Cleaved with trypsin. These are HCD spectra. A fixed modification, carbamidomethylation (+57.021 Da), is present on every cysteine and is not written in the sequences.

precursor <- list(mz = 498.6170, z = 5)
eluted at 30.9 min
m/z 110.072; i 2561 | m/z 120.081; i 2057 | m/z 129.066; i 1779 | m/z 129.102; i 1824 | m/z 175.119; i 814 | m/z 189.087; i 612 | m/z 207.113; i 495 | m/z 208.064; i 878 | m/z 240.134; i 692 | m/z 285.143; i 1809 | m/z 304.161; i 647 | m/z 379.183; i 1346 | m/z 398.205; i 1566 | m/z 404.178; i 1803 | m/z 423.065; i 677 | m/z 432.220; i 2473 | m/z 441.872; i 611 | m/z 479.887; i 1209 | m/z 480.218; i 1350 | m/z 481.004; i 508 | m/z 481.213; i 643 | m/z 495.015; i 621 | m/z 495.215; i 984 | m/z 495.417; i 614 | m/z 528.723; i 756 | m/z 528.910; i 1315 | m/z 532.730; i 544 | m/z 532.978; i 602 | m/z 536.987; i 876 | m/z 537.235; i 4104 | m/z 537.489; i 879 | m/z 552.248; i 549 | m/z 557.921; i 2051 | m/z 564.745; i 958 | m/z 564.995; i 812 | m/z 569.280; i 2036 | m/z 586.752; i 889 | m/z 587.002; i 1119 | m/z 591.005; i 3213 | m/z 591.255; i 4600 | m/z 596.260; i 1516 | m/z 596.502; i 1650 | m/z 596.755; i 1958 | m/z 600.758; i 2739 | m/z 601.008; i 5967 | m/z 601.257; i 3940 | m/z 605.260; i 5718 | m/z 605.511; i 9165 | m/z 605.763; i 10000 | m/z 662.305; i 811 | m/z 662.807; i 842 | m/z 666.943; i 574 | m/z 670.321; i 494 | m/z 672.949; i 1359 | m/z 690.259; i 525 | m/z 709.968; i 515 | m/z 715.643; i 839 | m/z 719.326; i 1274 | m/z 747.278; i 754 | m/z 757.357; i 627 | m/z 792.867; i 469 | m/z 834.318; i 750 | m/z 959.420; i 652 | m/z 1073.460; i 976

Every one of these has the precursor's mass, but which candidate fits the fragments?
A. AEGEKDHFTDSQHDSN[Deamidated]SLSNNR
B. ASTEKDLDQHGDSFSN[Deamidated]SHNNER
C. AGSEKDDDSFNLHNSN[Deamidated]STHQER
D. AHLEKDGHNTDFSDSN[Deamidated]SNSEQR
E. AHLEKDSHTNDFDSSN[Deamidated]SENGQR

The peptide is AGSEKDDDSFNLHNSN[Deamidated]STHQER (C).

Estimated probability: 0.95
Peak labels:
  110.072 imm H
  120.081 imm F
  129.066 b2
  175.119 y1
  189.087 ST internal
  285.143 y4^2
  304.161 y2
  379.183 y6^2
  404.178 y10^3
  432.220 y3
  441.872 y11^3
  479.887 y12^3
  480.218 y8^2
  495.015 precursor-18^5
  495.215 precursor-17^5
  495.417 precursor-17^5 iso1
  528.723 y9-17^2
  528.910 y13^3
  537.235 y9^2
  552.248 y4-17
  557.921 y14^3
  569.280 y4
  596.260 y15^3
  596.755 y10-18^2
  605.763 y10^2
  662.305 y11^2
  662.807 y11^2 iso1
  670.321 y5
  672.949 y17^3
  715.643 y18^3
  719.326 y12^2
  757.357 y6
  792.867 y13^2
  959.420 y8
  1073.460 y9